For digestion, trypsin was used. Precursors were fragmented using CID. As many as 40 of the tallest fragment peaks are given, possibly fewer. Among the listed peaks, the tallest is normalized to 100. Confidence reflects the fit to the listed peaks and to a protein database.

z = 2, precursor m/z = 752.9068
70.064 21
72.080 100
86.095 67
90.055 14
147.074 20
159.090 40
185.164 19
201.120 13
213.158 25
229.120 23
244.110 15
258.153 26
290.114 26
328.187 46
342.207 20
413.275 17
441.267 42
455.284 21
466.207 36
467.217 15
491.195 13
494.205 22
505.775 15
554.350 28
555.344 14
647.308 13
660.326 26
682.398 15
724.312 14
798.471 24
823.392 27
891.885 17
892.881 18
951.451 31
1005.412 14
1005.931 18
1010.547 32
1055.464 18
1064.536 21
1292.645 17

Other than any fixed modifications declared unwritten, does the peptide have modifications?
No.

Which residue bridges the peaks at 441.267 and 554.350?
The peaks are 113.083 apart, matching leucine or isoleucine (L/I) with residue mass 113.084.

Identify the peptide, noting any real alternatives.
VLDILQYENIER
Est. probability: 0.99

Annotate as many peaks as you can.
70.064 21 none
72.080 100 imm V
86.095 67 imm L/I
90.055 14 none
147.074 20 none
159.090 40 none
185.164 19 a2
201.120 13 none
213.158 25 b2
229.120 23 none
244.110 15 none
258.153 26 none
290.114 26 none
328.187 46 b3
342.207 20 none
413.275 17 a4
441.267 42 b4
455.284 21 LDIL internal
466.207 36 none
467.217 15 y7-H2O++
491.195 13 none
494.205 22 none
505.775 15 none
554.350 28 b5
555.344 14 none
647.308 13 none
660.326 26 y5
682.398 15 none
724.312 14 none
798.471 24 none
823.392 27 y6
891.885 17 none
892.881 18 none
951.451 31 y7
1005.412 14 none
1005.931 18 none
1010.547 32 none
1055.464 18 none
1064.536 21 y8
1292.645 17 y10

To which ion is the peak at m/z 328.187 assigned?
m/z 328.187 is assigned as b3, that is, the first 3 residues (VLD), charge 1+.

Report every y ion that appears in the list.
y5, y6, y7, y8 and y10.